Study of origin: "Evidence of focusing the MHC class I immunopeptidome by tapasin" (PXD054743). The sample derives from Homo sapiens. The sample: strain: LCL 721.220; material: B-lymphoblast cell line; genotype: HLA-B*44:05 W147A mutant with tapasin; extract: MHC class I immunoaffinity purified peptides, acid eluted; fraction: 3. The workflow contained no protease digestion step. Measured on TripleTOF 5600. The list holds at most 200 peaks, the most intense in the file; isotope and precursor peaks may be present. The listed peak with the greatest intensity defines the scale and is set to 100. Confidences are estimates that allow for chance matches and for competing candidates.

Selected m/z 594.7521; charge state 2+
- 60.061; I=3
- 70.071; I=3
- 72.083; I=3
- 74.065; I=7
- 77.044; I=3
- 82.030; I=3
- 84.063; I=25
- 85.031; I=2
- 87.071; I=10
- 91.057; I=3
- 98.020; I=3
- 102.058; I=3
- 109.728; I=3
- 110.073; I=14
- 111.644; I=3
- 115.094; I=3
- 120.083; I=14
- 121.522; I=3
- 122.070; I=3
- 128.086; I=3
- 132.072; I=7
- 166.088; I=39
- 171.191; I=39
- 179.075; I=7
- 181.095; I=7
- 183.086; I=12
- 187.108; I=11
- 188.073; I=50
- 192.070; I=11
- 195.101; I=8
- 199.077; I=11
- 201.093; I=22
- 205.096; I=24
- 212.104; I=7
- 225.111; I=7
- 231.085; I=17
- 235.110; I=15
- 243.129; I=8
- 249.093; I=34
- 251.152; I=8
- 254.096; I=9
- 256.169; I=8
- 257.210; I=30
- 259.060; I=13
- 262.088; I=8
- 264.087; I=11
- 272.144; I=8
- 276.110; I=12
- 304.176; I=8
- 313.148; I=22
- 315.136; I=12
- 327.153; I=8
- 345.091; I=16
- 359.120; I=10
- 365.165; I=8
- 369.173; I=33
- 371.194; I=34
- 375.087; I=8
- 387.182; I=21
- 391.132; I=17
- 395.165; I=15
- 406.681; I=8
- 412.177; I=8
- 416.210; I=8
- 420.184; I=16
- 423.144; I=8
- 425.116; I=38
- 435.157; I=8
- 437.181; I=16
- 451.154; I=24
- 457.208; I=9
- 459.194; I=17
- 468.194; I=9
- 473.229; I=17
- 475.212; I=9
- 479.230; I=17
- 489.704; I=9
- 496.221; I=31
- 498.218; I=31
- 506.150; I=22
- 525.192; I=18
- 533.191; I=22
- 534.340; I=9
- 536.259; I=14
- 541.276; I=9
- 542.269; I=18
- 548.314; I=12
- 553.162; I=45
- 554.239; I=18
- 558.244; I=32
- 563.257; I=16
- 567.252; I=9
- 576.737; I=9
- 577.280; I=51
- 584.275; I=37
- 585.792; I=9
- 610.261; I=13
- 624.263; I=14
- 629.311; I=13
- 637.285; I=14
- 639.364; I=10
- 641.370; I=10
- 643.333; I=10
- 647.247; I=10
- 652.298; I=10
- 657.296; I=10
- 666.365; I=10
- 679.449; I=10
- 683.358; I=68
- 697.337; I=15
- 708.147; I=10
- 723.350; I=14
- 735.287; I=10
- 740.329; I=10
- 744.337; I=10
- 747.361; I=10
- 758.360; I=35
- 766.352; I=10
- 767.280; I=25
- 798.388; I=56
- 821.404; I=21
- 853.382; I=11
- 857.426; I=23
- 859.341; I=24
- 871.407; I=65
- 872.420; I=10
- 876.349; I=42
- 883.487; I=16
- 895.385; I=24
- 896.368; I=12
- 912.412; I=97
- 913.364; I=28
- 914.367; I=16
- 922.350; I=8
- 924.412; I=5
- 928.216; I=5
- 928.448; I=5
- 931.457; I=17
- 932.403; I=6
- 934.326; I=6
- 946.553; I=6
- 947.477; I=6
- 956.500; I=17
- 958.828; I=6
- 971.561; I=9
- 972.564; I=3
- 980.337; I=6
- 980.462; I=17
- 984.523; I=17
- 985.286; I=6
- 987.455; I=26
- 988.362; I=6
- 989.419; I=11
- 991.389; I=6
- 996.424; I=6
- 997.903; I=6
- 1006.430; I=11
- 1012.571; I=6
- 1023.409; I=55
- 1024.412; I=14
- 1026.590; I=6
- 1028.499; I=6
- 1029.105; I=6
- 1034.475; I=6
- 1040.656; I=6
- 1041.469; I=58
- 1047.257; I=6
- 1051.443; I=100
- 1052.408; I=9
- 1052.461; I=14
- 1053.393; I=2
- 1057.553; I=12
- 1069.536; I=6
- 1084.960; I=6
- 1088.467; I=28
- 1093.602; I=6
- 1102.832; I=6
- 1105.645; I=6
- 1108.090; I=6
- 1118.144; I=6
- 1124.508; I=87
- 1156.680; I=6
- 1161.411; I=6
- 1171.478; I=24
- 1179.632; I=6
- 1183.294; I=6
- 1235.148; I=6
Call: M(+15.99)ENDVRDFF (confidence 0.99)
PTMs: oxidation on M1; Calculated monoisotopic mass: 1187.4917 Da; Precursor mass error: -1.7 ppm; Explained intensity: 22%; Cleavages seen: 7 of 8
Assignments: y1 (166.088), y2 (313.148), y4 (584.275), y5 (683.358), y6 (798.388), y7 (912.412), y8 (1041.469), b3 (391.132), b4 (506.150), b7 (876.349), b8 (1023.409), y4-17 (567.252), y7-17 (895.385), b7-17 (859.341), b8-17 (1006.430), a2 (249.093), int END (359.120), V immonium (72.083), F immonium (120.083), b8 iso1 (1024.412)